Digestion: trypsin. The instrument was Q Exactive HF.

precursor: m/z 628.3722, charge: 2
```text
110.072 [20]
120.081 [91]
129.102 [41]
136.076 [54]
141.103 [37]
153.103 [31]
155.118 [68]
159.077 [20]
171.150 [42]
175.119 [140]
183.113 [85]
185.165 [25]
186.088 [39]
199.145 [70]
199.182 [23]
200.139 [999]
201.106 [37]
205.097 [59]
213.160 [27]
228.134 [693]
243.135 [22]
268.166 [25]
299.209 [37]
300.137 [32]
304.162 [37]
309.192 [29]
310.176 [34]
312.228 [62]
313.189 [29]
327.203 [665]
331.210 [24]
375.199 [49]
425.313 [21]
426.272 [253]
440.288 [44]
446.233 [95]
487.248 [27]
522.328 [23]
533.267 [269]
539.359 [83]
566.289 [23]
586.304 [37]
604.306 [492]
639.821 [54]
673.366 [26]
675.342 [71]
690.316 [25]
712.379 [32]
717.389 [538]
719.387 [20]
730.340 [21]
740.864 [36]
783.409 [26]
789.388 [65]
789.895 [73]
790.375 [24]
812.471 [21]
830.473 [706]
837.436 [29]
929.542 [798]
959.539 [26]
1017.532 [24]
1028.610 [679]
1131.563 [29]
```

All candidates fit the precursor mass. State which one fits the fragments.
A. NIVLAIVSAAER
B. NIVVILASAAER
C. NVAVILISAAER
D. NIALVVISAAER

The answer is B, NIVVILASAAER.

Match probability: 99%
Peak labels: 175.119 -> y1; 304.162 -> y2; 375.199 -> y3; 446.233 -> y4; 533.267 -> y5; 604.306 -> y6; 717.389 -> y7; 830.473 -> y8; 929.542 -> y9; 1028.610 -> y10; 228.134 -> b2; 327.203 -> b3; 426.272 -> b4; 539.359 -> b5; 812.471 -> y8-H2O; 309.192 -> b3-H2O; 310.176 -> b3-NH3; 522.328 -> b5-NH3; 200.139 -> a2; 299.209 -> a3; 159.077 -> internal AS; 171.150 -> internal VV-CO; 185.165 -> internal IV-CO; 199.145 -> internal VV; 213.160 -> internal IV; 312.228 -> internal IVV; 425.313 -> internal IVVI